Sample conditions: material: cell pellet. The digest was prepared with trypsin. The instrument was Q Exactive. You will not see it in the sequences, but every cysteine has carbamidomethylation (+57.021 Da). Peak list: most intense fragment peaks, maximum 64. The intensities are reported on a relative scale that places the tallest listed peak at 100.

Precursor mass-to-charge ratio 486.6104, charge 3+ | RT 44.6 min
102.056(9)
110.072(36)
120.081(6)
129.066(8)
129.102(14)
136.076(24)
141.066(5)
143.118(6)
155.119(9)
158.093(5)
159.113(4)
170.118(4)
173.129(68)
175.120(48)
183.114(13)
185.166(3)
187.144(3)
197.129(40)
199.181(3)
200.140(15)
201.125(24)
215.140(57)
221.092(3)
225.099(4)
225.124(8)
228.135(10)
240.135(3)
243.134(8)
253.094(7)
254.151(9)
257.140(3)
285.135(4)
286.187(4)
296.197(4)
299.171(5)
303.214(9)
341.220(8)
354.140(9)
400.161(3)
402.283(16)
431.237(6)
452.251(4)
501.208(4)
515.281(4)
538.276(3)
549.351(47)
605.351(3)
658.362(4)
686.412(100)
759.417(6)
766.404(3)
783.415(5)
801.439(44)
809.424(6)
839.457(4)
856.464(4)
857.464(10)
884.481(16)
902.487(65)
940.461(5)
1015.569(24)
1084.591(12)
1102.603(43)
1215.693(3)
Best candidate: ELLSLTDHFVKR - almost certain
Modified residues: none | Chemical formula: C66H108N18O19 | Precursor error: +3.8 ppm | Bond coverage: 10 of 11 | From protein: Pyruvate:ferredoxin (Flavodoxin) oxidoreductase (HMPREF9195_00206, A0AA87NRN2) | Order not fixed by the main ion series: E1-L2
Explained peaks: 686.412 y5, 173.129 internal LS-28, 902.487 y7, 215.140 a2, 175.120 y1, 549.351 y4, 801.439 y6, 1102.603 y9, 110.072 H immonium, 201.125 internal LS, 1015.569 y8, 402.283 y3, 884.481 y7-18, 183.114 internal LS-18, 1084.591 y9-18, 102.056 a1, 303.214 y2, 354.140 internal TDH, 243.134 b2, 225.124 b2-18, 253.094 internal DH, 120.081 F immonium, 158.093 y1-17, 285.135 internal HF, 501.208 internal TDHF, 225.099 internal DH-28, 286.187 y2-17, 1215.693 y10, 400.161 internal DHF, 257.140 internal HF-28
Probable second peptide in the scan: NLAVTVPTNIQQR [z=3] - 228.135 b2, 299.171 b3, 431.237 y3, 658.362 y5, 759.417 y6, 856.464 y7